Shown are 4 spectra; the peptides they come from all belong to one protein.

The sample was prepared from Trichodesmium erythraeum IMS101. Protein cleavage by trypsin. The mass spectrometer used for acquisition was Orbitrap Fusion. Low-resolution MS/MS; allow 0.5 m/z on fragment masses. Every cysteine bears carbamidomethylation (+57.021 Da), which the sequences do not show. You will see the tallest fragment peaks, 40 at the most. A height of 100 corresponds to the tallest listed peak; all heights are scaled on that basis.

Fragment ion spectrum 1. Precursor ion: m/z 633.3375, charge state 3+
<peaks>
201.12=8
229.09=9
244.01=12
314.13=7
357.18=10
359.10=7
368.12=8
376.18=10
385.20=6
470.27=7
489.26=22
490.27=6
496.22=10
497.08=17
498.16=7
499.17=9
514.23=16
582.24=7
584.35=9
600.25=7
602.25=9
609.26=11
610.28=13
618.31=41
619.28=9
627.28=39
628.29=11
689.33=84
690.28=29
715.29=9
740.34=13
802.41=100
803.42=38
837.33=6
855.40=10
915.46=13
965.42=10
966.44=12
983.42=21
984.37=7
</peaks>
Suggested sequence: QGAQEILDQILAEINRS
Assignment confidence: very high
Competing matches: none close
Ions assigned: 802.41 [y7]; 689.33 [y6]; 618.31 [y5]; 627.28 [b6]; 803.42 [y7 13C]; 690.28 [y6 13C]; 489.26 [y4]; 983.42 [b9]; 497.08 [b5-17]; 514.23 [b5]; 740.34 [b7]; 610.28 [b6-17]; 915.46 [y8]; 966.44 [b9-17]; 609.26 [b6-18]; 628.29 [b6 13C]; 965.42 [b9-18]; 496.22 [b5-18]; 357.18 [a4]; 376.18 [y3]; 855.40 [b8]; 229.09 [a3]; 619.28 [y5 13C]; 368.12 [b4-17]; 984.37 [b9 13C]; 498.16 [b5-17 13C]; 359.10 [y3-17]; 600.25 [y5-18]; 314.13 [b6^2+]; 490.27 [y4 13C]; 837.33 [b8-18]; 385.20 [b4]

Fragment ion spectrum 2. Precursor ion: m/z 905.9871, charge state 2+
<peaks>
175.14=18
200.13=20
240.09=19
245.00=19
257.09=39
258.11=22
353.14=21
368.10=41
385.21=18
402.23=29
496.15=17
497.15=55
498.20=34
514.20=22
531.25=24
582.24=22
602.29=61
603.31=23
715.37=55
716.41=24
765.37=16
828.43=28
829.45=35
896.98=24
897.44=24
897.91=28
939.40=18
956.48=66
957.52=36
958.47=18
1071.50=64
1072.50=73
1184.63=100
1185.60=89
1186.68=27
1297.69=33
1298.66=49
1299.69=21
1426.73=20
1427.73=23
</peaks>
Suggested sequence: QGAQEILDQILAEINR
Assignment confidence: very high
Competing matches: none close
Ions assigned: 1184.63 [y10]; 1185.60 [y10 13C]; 956.48 [y8]; 1071.50 [y9]; 602.29 [y5]; 715.37 [y6]; 497.15 [b5-17]; 368.10 [b4-17]; 257.09 [b3]; 957.52 [y8 13C]; 1297.69 [y11]; 402.23 [y3]; 828.43 [y7]; 897.91 [prec-17^2+]; 716.41 [y6 13C]; 896.98 [prec-18^2+]; 531.25 [y4]; 603.31 [y5 13C]; 514.20 [b5]; 1426.73 [y12]; 240.09 [b3-17]; 385.21 [b4 or y3-17]; 939.40 [y8-17]; 175.14 [y1]; 496.15 [b5-18]

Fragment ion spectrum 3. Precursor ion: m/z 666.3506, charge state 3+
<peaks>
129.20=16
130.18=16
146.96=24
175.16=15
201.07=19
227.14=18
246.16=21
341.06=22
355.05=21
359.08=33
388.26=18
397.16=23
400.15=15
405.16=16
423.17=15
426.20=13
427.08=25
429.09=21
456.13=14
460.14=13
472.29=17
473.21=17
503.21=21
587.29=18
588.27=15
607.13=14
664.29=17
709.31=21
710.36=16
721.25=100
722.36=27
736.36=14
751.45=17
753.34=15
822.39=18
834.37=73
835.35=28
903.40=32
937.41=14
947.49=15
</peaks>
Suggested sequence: DLPTNLPEGLILGCVTER
Assignment confidence: very high
Competing matches: none close
Ions assigned: 721.25 [y6]; 834.37 [y7]; 903.40 [b17-18^2+]; 835.35 [y7 13C]; 722.36 [y6 13C]; 427.08 [b4]; 201.07 [a2]; 664.29 [y5]; 751.45 [b7]; 405.16 [y3]; 947.49 [y8]; 175.16 [y1]; 937.41 [b9]; 460.14 [b9-18^2+]

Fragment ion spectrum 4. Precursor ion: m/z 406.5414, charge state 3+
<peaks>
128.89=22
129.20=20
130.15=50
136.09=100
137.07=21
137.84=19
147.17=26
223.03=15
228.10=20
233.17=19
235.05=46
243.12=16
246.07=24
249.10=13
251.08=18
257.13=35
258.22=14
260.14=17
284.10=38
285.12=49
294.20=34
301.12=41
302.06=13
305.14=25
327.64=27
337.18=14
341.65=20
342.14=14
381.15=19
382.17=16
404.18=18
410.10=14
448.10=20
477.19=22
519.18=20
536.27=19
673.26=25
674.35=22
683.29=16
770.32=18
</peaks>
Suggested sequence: YHFPHLEFK
Assignment confidence: very high
Competing matches: none close
Ions assigned: 136.09 [imm. Y]; 301.12 [b2]; 294.20 [y2]; 147.17 [y1]; 673.26 [y5]; 341.65 [b5^2+]; 448.10 [b3]; 536.27 [y4 or b8^2+]; 770.32 [y6]; 337.18 [y5^2+]

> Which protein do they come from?
Porphobilinogen deaminase (hemC, Q10VY0).

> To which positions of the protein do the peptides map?
DLPTNLPEGLILGCVTER (88-105), YHFPHLEFK (145-153), QGAQEILDQILAEINR (304-319), QGAQEILDQILAEINRS (304-320).

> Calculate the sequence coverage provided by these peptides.
44 of 320 residues, which is 14%.